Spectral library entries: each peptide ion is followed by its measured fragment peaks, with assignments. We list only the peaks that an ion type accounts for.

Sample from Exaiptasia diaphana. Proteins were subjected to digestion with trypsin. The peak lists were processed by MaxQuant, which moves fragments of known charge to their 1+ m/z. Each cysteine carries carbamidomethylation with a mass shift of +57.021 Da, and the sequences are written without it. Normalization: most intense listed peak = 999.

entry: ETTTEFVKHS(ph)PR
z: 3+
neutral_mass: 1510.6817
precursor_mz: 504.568
#MZ,RelativeIntensity,label
102.055,53,a1
203.103,221,a2
213.087,190,b2-H2O
231.097,97,b2
272.172,999,y2
288.618,86,y4++
314.134,76,b3-H2O
378.165,65,internal-TEF
402.199,85,y6++
439.170,76,y3
478.251,310,y4-H3PO4
576.228,99,y4
606.347,72,y5-H3PO4
642.840,74,y11-H3PO4++
704.323,239,y5
852.483,266,y7-H3PO4
950.461,557,y7
981.525,531,y8-H3PO4
1061.494,210,y8-H2O
1079.504,634,y8
1082.575,640,y9-H3PO4
1180.550,886,y9
1183.622,778,y10-H3PO4
1281.598,812,y10
//
Assignment confidence: 99%